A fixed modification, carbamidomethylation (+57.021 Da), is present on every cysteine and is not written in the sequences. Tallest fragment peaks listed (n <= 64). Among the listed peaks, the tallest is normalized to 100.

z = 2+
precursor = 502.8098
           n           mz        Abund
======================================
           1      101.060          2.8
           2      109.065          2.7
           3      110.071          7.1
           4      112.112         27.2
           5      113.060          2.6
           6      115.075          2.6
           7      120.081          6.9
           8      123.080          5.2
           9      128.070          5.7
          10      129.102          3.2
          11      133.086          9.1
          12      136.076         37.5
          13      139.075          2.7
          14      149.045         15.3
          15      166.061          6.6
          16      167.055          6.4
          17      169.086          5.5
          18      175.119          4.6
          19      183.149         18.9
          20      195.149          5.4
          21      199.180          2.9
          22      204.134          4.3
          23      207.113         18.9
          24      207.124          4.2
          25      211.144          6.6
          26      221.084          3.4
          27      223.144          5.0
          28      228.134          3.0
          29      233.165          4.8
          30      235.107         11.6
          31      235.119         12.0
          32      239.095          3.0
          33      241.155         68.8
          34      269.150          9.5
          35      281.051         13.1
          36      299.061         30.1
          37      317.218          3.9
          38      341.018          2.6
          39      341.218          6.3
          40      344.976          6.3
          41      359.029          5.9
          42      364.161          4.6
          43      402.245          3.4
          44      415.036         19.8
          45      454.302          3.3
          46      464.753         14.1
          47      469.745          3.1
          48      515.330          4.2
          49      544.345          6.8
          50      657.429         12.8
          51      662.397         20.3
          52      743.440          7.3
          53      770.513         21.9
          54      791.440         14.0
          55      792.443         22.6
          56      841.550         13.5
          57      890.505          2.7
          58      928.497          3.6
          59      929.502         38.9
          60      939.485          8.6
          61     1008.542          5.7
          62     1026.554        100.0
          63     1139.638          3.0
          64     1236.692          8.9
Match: YALLNLLGK
Conf.: near certain, 99%
Molecular formula: C48H81N11O12
Matched intensity: 18%
Bond coverage: 6 of 8
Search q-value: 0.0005
Order not shown by the fragments: N5-L6, G8-K9
Interpreted peaks:
129.102	y1-H2O
136.076	imm. Y
204.134	y2
207.113	a2
235.107	b2
317.218	y3
544.345	y5
657.429	y6
770.513	y7
841.550	y8

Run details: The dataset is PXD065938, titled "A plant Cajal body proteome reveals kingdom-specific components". The analysed material came from Nicotiana benthamiana. The sample: material: leaf nuclear fractions and isolated Cajal bodies; extract: fluorescence-activated sorted nuclei and particles, crosslink reversed; method: label-free, Orbitrap Exploris 480, top20 HCD; pooled peak list. The digest was prepared with trypsin. Processing: isotope clusters collapsed and converted to charge 1; other peaks left as measured.